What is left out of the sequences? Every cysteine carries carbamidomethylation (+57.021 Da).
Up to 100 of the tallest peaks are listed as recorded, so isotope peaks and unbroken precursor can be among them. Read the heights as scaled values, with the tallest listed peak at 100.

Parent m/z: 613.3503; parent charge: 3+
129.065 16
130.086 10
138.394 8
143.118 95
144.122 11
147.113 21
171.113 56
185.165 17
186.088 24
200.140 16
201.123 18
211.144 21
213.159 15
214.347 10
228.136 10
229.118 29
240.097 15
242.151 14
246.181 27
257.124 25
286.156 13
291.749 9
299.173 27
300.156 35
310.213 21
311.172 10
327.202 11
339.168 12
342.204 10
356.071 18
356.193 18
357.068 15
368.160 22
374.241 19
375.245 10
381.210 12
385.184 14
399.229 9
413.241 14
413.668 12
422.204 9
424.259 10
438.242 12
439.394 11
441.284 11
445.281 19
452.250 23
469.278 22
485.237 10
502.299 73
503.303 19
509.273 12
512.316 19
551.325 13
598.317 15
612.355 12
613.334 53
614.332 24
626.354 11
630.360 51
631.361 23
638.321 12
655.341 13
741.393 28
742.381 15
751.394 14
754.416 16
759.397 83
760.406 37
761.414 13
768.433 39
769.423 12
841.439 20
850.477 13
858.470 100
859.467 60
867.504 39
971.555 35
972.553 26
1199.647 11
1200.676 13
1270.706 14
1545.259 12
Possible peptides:
- GIANIVAEVIVEQGAQVK (0.99)
Mods: none
Elemental formula: C81H140N22O26
Share of listed intensity explained: 74%
Cleavages seen: 16 of 17
Observed mass: 1837.029 Da
Assignments: 147.113 [y1]; 246.181 [y2]; 374.241 [y3]; 445.281 [y4]; 502.299 [y5]; 630.360 [y6]; 759.397 [y7]; 858.470 [y8]; 971.555 [y9]; 1199.647 [y11]; 1270.706 [y12]; 171.113 [b2]; 242.151 [b3]; 356.193 [b4]; 469.278 [b5]; 768.433 [b8]; 867.504 [b9]; 130.086 [y1-NH3]; 741.393 [y7-H2O]; 742.381 [y7-NH3]; 841.439 [y8-NH3]; 339.168 [b4-NH3]; 452.250 [b5-NH3]; 551.325 [b6-NH3]; 751.394 [b8-NH3]; 850.477 [b9-NH3]; 143.118 [a2]; 441.284 [a5]; 129.065 [internal-GA]; 185.165 [internal-IV-CO]; 186.088 [internal-AN]; 200.140 [internal-NI-CO]; 201.123 [internal-EV-CO]; 213.159 [internal-IV]; 228.136 [internal-NI]; 229.118 [internal-EV]; 257.124 [internal-QGA]; 299.173 [internal-IAN]; 300.156 [internal-VAE]; 327.202 [internal-NIV]; 342.204 [internal-EVI]; 385.184 [internal-QGAQ]; 413.241 [internal-IVAE]; 144.122 [a2 isotope]; 375.245 [y3 isotope]; 503.303 [y5 isotope]; 631.361 [y6 isotope]; 760.406 [y7 isotope]; 761.414 [y7 2nd isotope]; 859.467 [y8 isotope]; 972.553 [y9 isotope]

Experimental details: Digestion of the proteins employed trypsin. Setup: Q Exactive HF, HCD.